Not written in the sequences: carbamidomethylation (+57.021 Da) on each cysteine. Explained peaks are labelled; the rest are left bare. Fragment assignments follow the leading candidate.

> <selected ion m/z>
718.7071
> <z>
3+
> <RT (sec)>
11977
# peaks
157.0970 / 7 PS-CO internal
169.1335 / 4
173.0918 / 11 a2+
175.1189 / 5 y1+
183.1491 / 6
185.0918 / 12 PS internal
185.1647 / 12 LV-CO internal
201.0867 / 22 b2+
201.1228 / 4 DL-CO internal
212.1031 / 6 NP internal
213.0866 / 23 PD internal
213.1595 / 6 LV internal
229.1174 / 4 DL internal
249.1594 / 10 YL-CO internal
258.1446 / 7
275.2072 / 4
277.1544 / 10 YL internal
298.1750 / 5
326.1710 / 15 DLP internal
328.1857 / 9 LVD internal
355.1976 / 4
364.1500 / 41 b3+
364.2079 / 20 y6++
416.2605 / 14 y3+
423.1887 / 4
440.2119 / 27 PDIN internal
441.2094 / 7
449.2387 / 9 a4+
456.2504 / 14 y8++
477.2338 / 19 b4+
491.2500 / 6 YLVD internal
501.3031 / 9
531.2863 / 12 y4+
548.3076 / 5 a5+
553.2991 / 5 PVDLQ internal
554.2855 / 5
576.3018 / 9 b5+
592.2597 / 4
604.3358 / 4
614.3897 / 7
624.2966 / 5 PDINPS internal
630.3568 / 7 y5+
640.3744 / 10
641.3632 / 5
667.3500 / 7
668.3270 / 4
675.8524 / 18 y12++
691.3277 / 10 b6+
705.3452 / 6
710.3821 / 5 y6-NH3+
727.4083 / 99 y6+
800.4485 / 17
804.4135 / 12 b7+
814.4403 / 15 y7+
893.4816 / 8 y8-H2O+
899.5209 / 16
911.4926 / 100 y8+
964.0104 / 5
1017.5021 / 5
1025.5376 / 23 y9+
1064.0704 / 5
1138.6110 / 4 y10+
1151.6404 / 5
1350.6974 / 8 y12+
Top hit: AEYLVDLPDINPSPVDLQR
Confidence in the match: 99%
PTMs: none; Share of listed intensity explained: 81%; Measured neutral mass: 2153.099 Da

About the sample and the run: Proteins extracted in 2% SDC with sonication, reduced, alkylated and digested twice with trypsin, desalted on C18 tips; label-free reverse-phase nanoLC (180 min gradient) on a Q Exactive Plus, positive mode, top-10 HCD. Sample details: organism: Synechococcus; treatment: cyanophage infection. Peptides were produced with trypsin as the protease. Precursors were fragmented using HCD.